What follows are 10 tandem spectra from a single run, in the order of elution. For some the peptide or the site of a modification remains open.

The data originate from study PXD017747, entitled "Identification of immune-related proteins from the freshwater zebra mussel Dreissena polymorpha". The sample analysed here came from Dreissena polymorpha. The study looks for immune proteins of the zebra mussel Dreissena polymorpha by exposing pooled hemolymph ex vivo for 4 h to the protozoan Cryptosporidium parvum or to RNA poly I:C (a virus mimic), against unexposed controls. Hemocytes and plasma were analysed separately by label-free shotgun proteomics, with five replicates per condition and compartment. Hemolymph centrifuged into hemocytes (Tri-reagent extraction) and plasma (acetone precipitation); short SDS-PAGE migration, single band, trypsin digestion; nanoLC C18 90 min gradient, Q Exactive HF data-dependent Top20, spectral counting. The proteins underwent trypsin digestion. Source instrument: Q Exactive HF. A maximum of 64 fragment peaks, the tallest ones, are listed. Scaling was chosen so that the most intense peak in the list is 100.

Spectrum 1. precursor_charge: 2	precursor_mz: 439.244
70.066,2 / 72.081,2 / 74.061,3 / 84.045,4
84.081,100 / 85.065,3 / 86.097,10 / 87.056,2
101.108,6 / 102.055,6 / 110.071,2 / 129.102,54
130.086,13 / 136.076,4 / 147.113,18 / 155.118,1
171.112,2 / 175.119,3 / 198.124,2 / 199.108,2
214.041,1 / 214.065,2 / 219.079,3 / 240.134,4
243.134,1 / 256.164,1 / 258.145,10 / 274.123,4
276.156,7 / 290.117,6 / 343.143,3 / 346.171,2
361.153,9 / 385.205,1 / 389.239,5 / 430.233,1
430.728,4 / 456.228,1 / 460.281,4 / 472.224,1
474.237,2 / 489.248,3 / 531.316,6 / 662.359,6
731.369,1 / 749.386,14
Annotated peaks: y1 +K = 147.113, y2 +E = 276.156, y5 +C[Propionamide]LV = 662.359, y6 +S = 749.386, b6 = 731.369, y1-H2O = 129.102, y1-NH3 = 130.086, y2-H2O = 258.145, b2-H2O = 198.124, b2-NH3 = 199.108, b4-H2O^2+ = 243.134, a1 = 101.108, p-NH3^2+ = 430.728, SC[Propionamide]LV internal = 474.237, immonium V = 72.081, immonium E-H2O = 84.045, immonium K-NH3 = 84.081, immonium L/I = 86.097, immonium E = 102.055
Sequences that fit:
1) KSC[Propionamide]LVEK 0.45
2) KSC[Propionamide]VLEK 0.20
3) C[Carbamidomethyl]KTVLEK 0.10

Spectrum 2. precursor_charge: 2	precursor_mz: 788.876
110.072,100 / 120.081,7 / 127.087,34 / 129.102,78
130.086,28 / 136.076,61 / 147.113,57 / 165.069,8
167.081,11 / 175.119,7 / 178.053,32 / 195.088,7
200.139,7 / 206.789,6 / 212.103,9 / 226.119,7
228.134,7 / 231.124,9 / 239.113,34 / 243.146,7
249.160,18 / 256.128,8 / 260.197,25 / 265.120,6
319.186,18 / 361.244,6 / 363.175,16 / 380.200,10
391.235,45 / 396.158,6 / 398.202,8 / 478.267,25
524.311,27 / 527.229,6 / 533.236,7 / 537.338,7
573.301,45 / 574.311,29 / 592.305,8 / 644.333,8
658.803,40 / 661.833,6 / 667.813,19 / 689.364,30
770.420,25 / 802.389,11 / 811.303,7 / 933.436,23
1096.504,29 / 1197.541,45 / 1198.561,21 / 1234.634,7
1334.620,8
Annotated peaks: y1 +K = 147.113, y2 +I = 260.197, y3 +T = 361.244, y4 +Y = 524.311, y6 +YD = 802.389, y7 +M = 933.436, y8 +Y = 1096.504, y9 +T = 1197.541, y10 +H = 1334.620, y10^2+ = 667.813, b2 +AK[Carbamyl] = 243.146, b3 +H = 380.200, b8^2+ = 527.229, y1-H2O = 129.102, y1-NH3 = 130.086, y10-H2O^2+ = 658.803, b2-NH3 = 226.119, b3-NH3 = 363.175, HT internal = 239.113, TY internal = 265.120, TYM internal = 396.158, immonium H = 110.072, immonium Y = 136.076
Sequences that fit:
1) AK[Carbamyl]HTYMYDYTIK 0.60
2) [Carbamyl]-AKHTYMYDYTIK 0.25
Positional isomers that this scan does not fully resolve.

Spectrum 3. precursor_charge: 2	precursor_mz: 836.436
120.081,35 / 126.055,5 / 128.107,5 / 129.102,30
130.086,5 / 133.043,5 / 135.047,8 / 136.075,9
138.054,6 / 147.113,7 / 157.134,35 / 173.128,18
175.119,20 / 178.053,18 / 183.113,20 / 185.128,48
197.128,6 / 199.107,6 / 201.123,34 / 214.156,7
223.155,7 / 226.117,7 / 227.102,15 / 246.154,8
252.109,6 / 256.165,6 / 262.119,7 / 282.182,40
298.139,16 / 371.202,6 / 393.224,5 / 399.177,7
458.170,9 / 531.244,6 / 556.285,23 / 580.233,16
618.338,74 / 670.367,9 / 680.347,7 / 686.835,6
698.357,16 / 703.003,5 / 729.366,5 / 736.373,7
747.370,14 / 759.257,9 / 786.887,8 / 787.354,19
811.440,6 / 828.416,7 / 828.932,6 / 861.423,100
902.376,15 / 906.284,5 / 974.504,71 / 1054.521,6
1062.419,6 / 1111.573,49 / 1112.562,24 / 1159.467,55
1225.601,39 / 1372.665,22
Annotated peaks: y1 +R = 175.119, y2 +A = 246.154, y3 +F = 393.224, y5 +PQ = 618.338, y6 +E = 747.370, y7 +N = 861.423, y8 +I = 974.504, y9 +H = 1111.573, y9^2+ = 556.285, y10 +N = 1225.601, y11 +F = 1372.665, y11^2+ = 686.835, y12^2+ +V = 736.373, y13^2+ +T = 786.887, b2 +VT = 201.123, b6 = 698.357, b7 +I = 811.440, b9 +NE = 1054.521, y6-H2O = 729.366, b2-H2O = 183.113, b3-H2O = 282.182, b6-H2O = 680.347, a2 = 173.128, a6 = 670.367, EP-CO internal = 199.107, PQ internal = 226.117, EP internal = 227.102, NH internal = 252.109, FN internal = 262.119, FNH internal = 399.177, immonium F = 120.081
Sequences that fit:
1) VTVFNHINEPQFAR 0.75

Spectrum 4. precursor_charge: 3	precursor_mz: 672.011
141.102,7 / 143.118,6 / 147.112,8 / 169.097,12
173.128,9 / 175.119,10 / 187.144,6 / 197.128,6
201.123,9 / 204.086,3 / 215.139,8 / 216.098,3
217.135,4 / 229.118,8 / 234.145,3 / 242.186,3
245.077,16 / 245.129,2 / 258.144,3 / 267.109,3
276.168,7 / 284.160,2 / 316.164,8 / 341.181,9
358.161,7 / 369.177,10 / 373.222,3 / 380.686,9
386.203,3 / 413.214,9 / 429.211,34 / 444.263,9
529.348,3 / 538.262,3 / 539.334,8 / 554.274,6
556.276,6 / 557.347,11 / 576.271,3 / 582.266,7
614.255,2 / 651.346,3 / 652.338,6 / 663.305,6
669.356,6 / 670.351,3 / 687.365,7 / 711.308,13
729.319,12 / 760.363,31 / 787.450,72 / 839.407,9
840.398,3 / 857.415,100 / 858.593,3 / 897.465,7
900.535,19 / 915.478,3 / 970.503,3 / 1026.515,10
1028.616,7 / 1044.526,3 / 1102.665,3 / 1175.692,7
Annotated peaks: y1 +K = 147.112, y3 +HE = 413.214, y4 +Y = 576.271, y5 +S = 663.305, y6 +P = 760.363, y6^2+ = 380.686, y7 +P = 857.415, y7^2+ = 429.211, y8 +I = 970.503, b2 +QS = 216.098, b4 +GI = 386.203, b7 +STL = 687.365, b9 +LD = 915.478, b10 +E = 1044.526, y2-H2O = 258.144, y7-H2O = 839.407, y7-NH3 = 840.398, b4-NH3 = 369.177, b6-H2O = 556.276, b7-H2O = 669.356, b9-H2O = 897.465, b10-H2O = 1026.515, IS-CO internal = 173.128, TL-CO internal = 187.144, TL-H2O internal = 197.128, IS internal = 201.123, TL internal = 215.139, LD internal = 229.118, DE internal = 245.077, HE internal = 267.109, LDE internal = 358.161, PPSYH internal = 582.266, PSYHE internal = 614.255, PPSYHE internal = 711.308
Sequences that fit:
1) QSGISTLLDEIPPSYHEK 0.75

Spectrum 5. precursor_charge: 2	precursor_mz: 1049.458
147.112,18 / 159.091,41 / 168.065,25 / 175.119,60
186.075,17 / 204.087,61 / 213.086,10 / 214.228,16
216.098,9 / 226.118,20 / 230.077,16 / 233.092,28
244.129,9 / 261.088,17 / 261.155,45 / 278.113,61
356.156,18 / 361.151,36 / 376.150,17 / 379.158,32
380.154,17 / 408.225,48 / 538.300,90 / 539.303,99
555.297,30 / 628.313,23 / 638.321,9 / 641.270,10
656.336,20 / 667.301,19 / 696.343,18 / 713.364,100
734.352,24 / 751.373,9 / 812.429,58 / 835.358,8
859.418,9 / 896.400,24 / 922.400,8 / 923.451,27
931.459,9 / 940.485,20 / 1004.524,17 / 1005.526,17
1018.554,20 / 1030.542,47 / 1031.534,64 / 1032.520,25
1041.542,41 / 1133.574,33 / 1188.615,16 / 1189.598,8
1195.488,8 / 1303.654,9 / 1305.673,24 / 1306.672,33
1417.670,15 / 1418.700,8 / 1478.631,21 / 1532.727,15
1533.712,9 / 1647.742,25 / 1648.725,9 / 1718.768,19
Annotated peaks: y1 +K = 147.112, y2 +N = 261.155, y3 +F = 408.225, y4 +F = 555.297, y5 +T = 656.336, y6 +G = 713.364, y7 +V = 812.429, y8 +Q = 940.485, y9 +T = 1041.542, y10 +F = 1188.615, y12 +DN = 1417.670, y13 +D = 1532.727, y14 +D = 1647.742, y15 +A = 1718.768, b2 +YN = 278.113, b3 +T = 379.158, y2-NH3 = 244.129, y5-H2O = 638.321, y6-NH3 = 696.343, y8-NH3 = 923.451, b2-NH3 = 261.088, b3-H2O = 361.151
Sequences that fit:
1) YNTADDDNFTQVGTFFNK isolated at M+1 0.80
2) YNTADDDN[Deamidated]FTQVGTFFNK 0.05
Deamidation and a 13C precursor both add about 1 Da.

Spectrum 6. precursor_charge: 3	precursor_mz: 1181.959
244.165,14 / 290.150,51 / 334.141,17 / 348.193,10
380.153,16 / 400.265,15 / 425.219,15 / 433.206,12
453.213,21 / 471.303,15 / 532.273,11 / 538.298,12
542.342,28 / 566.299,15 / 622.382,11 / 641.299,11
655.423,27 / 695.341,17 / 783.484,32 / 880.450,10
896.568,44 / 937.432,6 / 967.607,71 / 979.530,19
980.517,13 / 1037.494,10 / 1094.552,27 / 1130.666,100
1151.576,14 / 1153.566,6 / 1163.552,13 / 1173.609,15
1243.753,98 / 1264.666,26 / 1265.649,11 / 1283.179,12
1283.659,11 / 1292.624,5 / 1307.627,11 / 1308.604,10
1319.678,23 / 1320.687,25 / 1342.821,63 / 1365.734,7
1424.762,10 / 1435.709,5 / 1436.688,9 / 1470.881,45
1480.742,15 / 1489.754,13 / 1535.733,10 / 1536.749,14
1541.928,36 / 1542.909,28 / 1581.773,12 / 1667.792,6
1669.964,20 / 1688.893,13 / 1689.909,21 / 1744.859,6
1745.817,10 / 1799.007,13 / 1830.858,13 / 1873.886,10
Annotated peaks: y2 +PK = 244.165, y3 +R = 400.265, y4 +A = 471.303, y5 +A = 542.342, y6 +L = 655.423, y7 +Q = 783.484, y8 +L = 896.568, y9 +A = 967.607, y10 +Y = 1130.666, y11 +L = 1243.753, y11^2+ = 622.382, y12 +V = 1342.821, y13 +Q = 1470.881, y14 +A = 1541.928, y15 +Q = 1669.964, y16 +E = 1799.007, y26^2+ = 1424.762, b3 +AFA = 290.150, b4 +Y = 453.213, b5 +L = 566.299, b6 +E = 695.341, b8 +GK = 880.450, b9 +V = 979.530, b10 +D = 1094.552, b11 +G = 1151.576, b12 +L = 1264.666, b14 +TD = 1480.742, b15 +T = 1581.773, b16 +Y = 1744.859, b17 +E = 1873.886, b26-H2O^2+ = 1435.709, a4 = 425.219, AYL internal = 348.193
Sequences that fit:
1) AFAYLEGKVDGLTDTYEQAQVLYALQLAARPK isolated at M+1 0.99
Mods: none | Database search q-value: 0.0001

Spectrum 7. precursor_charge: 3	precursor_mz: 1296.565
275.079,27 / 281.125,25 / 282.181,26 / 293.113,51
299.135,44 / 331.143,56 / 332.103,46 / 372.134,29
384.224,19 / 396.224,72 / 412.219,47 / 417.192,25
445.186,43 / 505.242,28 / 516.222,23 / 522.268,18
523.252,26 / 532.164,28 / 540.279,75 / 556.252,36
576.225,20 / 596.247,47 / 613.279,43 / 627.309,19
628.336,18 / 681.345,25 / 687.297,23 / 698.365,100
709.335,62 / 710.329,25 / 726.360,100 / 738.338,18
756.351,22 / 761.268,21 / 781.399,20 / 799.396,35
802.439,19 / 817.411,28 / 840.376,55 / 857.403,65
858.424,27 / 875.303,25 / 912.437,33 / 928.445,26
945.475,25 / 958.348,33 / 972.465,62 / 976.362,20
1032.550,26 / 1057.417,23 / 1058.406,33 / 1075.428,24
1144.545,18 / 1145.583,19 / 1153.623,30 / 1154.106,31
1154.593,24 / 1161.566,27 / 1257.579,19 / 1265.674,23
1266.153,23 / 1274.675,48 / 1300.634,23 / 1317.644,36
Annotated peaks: y16^2+ = 928.445, b6 = 687.297, y11-H2O = 1317.644
Sequences that fit:
1) GADWAWGEQ[Deamidated]DGGGPGTVDSWYGGSRANQQVM[Oxidation]VTWDK isolated at M+2 0.25
2) GADWAWGEQDGGGPGTVDSWYGGSRANQQVM[Oxidation]VTWDK isolated at M+3 0.15
3) EYLPSNLQSEGVC[Carbamidomethyl]TSC[Carbamidomethyl]PNC[Carbamidomethyl]C[Carbamidomethyl]SAANTVPLANC[Carbamidomethyl]GIM[Oxidation]P 0.15
4) GADWAWGEQDGGGPGTVDSWYGGSRAN[Deamidated]QQVM[Oxidation]VTWDK isolated at M+2 0.10

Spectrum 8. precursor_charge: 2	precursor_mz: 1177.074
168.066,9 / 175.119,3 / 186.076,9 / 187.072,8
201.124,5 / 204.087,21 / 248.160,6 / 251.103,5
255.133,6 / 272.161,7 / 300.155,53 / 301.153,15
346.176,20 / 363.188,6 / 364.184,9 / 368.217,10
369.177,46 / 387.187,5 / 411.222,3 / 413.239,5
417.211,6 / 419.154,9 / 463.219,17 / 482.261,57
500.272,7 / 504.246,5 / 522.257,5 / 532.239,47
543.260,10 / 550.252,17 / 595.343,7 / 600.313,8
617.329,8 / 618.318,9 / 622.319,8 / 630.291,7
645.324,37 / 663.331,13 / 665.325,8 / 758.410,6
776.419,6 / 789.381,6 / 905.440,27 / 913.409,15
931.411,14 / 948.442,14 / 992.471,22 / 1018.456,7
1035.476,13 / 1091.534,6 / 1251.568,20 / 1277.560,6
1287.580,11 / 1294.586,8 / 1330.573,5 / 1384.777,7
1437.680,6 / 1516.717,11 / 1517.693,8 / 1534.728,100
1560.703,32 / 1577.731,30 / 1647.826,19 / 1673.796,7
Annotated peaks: -
Sequences that fit: no peptide assigned

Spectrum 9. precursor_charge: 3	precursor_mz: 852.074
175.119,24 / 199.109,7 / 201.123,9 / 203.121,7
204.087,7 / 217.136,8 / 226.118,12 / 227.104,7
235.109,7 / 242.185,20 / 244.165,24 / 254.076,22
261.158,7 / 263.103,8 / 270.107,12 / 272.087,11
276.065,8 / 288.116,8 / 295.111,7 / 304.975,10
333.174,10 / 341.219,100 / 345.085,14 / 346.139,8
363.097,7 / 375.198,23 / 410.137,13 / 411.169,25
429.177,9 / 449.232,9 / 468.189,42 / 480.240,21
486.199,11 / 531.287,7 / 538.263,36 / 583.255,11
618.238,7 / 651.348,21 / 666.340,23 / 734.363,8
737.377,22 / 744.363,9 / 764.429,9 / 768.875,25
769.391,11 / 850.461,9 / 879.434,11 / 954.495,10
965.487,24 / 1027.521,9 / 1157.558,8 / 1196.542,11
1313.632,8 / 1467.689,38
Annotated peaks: y3 +GEK = 333.174, y4 +F = 480.240, y6 +SV = 666.340, y7 +A = 737.377, y8 +L = 850.461, y9 +D = 965.487, y13 = 1467.689, b3 +ATD = 288.116, b3-H2O = 270.107, b10-NH3^2+ = 583.255, DFM[Oxidation] internal = 410.137, PEEFD internal = 618.238
Sequences that fit:
1) ATDFM[Oxidation]FDLKPEEFDLASVFGEK isolated at M+2 0.90
Mods: oxidation on M5 | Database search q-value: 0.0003

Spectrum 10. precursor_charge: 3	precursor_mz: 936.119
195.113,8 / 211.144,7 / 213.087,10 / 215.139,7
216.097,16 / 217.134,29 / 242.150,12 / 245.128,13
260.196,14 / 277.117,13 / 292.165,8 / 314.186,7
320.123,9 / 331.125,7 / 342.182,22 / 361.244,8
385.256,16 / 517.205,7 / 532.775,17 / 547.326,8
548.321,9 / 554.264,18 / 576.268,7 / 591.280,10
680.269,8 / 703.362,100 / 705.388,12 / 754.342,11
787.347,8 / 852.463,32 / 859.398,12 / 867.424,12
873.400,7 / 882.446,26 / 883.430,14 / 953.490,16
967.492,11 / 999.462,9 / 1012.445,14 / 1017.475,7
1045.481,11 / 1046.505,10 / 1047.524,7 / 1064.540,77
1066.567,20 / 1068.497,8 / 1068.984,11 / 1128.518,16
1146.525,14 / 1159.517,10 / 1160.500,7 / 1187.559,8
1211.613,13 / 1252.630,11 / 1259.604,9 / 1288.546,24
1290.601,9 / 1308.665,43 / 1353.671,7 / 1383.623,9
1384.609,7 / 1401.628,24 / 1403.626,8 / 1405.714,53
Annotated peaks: y2 +IK = 260.196, y3 +T = 361.244, y4 +W = 547.326, y6 +GT = 705.388, y7 +F = 852.463, y8 +D = 967.492, y9 +P = 1064.540, y9^2+ = 532.775, y10 +F = 1211.613, y11 +P = 1308.665, y12 +P = 1405.714, y12^2+ = 703.362, b2 +SQ = 216.097, b3 +N[Deamidated] = 331.125, b9 = 1012.445, b10 +F = 1159.517, b11 +E = 1288.546, b12 +L = 1401.628, y9-NH3 = 1047.524, b5-H2O = 517.205, b6-H2O = 680.269, b12-H2O = 1383.623, b12-NH3 = 1384.609, PP internal = 195.113, LP internal = 211.144, PD internal = 213.087, TI internal = 215.139, PF-CO internal = 217.134, PF internal = 245.128, EF internal = 277.117, YK internal = 292.165, N[Deamidated]GF internal = 320.123, PPF internal = 342.182, PPFPD internal = 554.264
Sequences that fit:
1) SQN[Deamidated]GFYKGEFELPPFPDFGTWTIK 0.98
Mods: deamidation on N3 | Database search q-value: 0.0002